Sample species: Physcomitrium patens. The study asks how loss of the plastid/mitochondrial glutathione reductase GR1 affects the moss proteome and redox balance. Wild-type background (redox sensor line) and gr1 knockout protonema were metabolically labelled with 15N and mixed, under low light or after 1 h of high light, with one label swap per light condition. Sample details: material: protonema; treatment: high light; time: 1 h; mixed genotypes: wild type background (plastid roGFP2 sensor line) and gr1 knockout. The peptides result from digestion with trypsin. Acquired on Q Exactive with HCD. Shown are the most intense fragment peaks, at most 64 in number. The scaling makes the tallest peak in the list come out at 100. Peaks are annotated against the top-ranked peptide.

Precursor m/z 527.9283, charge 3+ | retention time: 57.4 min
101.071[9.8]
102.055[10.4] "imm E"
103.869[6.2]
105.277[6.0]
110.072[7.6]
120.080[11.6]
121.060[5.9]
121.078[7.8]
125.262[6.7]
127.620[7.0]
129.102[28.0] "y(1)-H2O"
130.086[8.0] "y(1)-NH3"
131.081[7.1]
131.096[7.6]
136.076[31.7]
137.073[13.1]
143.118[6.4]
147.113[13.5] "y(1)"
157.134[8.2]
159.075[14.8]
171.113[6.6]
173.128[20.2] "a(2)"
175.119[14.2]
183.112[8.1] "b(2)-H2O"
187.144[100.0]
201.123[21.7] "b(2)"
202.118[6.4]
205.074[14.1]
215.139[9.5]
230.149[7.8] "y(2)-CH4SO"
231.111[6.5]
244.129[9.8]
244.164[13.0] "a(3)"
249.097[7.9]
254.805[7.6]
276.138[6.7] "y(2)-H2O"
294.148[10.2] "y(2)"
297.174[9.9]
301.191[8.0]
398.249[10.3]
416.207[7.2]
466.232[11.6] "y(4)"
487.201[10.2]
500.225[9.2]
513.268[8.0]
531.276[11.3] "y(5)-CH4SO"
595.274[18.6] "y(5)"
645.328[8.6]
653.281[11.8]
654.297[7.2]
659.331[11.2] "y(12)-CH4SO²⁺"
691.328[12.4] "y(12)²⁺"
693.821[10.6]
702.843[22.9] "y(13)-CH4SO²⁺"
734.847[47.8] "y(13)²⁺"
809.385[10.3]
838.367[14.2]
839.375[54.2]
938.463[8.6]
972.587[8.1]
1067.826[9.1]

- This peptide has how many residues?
  Residue count: 14.

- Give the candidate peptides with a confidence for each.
  #1 ISAEDKETIETAM[Oxidation]K, 0.99

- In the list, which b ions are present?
  b2.